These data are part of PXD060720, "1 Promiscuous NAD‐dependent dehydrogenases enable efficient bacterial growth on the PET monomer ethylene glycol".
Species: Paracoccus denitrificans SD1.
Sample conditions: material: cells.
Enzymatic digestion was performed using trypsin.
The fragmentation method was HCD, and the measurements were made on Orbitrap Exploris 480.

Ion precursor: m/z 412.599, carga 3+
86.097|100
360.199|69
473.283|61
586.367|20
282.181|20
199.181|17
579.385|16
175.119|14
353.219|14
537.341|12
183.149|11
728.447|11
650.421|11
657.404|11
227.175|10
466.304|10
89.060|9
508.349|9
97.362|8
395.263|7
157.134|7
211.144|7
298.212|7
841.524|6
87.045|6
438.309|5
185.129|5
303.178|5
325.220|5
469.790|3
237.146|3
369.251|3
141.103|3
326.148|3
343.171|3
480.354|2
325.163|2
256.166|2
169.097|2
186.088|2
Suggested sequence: LLAPLAALLGQR
P(correct): 99%
Elemental formula: C57H102N16O14
Calculated mass: 1234.7761 Da
Explained intensity: 90%
Backbone bonds with an ion: 10 of 11
Species: Paracoccus denitrificans
Observed mass: 1234.775 Da
Residues the ladder does not order: none
Peak annotations:
immonium L/I 86.10
y3 360.20
y4 473.28
y5 586.37
internal-LAP 282.18
a2 199.18
b6 579.39
y1 175.12
internal-APLA 353.22
internal-PL-CO 183.15
y7 728.45
b7 650.42
y6 657.40
b2 227.18
internal-PLAAL 466.30
b5 508.35
b4 395.26
internal-LA-CO 157.13
internal-PL 211.14
b3 298.21
y8 841.52
internal-LA 185.13
y2 303.18
y9^2+ 469.79
y4^2+ 237.15
internal-LAAL 369.25
internal-AP-CO 141.10
y3-NH3 343.17
a5 480.35
internal-LAA 256.17
internal-AP 169.10
internal-GQ 186.09